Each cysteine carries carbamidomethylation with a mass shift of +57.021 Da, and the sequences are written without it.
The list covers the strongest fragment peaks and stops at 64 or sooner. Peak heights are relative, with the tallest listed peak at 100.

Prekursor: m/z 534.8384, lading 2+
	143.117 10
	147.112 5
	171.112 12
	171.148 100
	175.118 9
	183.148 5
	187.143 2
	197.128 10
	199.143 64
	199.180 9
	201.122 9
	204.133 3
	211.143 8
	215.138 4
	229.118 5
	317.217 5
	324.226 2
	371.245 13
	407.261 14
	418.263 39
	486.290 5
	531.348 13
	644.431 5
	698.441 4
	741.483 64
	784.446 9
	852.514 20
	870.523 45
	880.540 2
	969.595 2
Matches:
* VVEPIITLGK | 0.99
Elemental formula: C50H89N11O14
Monoisotopic mass: 1067.6590 Da
Cleavages seen: 9 of 9
Observed mass: 1067.662 Da
Order not fixed by the main ion series: none
Peak labels:
ion	m/z
internal LG-CO	143.12
y(1)	147.11
internal LG	171.11
a(2)	171.15
internal PI-CO	183.15
internal IT-CO	187.14
internal IT-H2O	197.13
b(2)	199.14
internal VE-CO	201.12
y(2)	204.13
internal PI	211.14
internal IT	215.14
internal VE	229.12
y(3)	317.22
internal PII	324.23
y(7)^2+	371.25
y(4)	418.26
y(5)	531.35
y(6)	644.43
y(7)	741.48
y(8)-H2O	852.51
y(8)	870.52
y(9)	969.60

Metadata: Proteolytic enzyme: trypsin. Instrument of acquisition: Q Exactive HF.